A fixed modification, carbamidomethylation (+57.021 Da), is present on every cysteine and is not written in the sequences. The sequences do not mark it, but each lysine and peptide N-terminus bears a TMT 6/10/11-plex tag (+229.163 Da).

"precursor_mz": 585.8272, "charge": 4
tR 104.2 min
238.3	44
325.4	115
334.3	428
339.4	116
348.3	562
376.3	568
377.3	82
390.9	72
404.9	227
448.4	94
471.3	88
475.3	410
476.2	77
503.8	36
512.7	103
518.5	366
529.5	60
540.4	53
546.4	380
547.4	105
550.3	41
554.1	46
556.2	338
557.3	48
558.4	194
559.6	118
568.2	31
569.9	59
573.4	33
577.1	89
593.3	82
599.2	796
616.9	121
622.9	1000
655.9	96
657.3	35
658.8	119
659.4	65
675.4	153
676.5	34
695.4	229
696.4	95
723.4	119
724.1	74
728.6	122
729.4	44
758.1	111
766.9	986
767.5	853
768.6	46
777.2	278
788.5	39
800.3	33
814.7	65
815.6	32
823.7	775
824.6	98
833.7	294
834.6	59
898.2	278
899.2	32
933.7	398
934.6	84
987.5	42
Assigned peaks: y1 at 376.3; y2 at 475.3; y2^2 at 238.3; y3 at 546.4; y4 at 675.4; y5 at 788.5; y9^2 at 658.8; y10^2 at 723.4; y11^2 at 766.9; y12^2 at 823.7; b2 at 471.3; b3 at 558.4; b4 at 695.4; b4^2 at 348.3; b5^2 at 404.9; b6^2 at 448.4; b8^2 at 569.9; b11^2 at 777.2; b11^3 at 518.5; b12^2 at 833.7; b12^3 at 556.2; b13^2 at 898.2; b13^3 at 599.2; b14^2 at 933.7; b14^3 at 622.9; b15^3 at 655.9; y11-H2O^2 at 758.1; b3-H2O at 540.4; y1 13C at 377.3; y2 13C at 476.2; y3 13C at 547.4; y4 13C at 676.5; b4 13C at 696.4
Top hit: IQSHISENREEIEAVK, probability 0.99
Mods: only the fixed ones
Formula: C95[13C]8H172N26[15N]2O33
Mass error: -2.3 ppm
Bonds covered: 12 of 15
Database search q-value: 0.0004
Source protein: Guanine deaminase (Gda, Q9WTT6)
Termini: one end was not made by the enzyme
Order not fixed by the main ion series: I1-Q2, R9-E11

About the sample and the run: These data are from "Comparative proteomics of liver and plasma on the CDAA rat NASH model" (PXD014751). The specimen is from Rattus norvegicus. Recorded for this sample: strain: Han Wistar (RjHan:WI); time: 12 weeks on diet; diet: CDAA and CSAA animals mixed in one TMT plex. The proteins underwent trypsin digestion. Fragmentation by CID; spectra measured on Orbitrap Fusion Lumos. Fragments were measured at unit resolution, so match them within 0.5 m/z.